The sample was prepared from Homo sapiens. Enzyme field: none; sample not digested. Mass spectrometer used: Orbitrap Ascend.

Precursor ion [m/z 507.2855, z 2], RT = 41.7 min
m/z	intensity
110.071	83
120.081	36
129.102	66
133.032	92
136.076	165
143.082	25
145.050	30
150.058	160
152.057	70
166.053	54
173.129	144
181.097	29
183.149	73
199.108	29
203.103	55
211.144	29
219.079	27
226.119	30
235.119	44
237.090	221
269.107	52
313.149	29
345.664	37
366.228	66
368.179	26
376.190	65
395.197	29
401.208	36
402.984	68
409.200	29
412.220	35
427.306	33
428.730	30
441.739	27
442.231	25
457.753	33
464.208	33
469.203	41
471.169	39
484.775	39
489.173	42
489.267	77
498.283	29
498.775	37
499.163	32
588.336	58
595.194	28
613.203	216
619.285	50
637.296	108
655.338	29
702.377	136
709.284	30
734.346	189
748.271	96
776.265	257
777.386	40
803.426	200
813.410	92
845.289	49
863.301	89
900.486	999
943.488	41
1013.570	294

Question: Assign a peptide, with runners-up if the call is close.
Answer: LPTNVKDQV
Assignment confidence: 0.99

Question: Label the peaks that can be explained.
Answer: 900.486 = y8, 803.426 = y7, 702.377 = y6, 489.267 = y4, 183.149 = a2, 588.336 = y5, 498.775 = prec-NH3^2+, 412.220 = PTNV internal, 313.149 = PTN internal, 211.144 = b2, 498.283 = prec-H2O^2+, 655.338 = PTNVKD internal, 441.739 = y8-H2O^2+, 442.231 = y8-NH3^2+
Further peaks fit a co-eluting peptide: HMDDGGYSM (2+, m/z 506.68): 150.058 = y1, 237.090 = y2, 269.107 = b2, 499.163 = b4, 613.203 = b6, 776.265 = b7, 863.301 = b8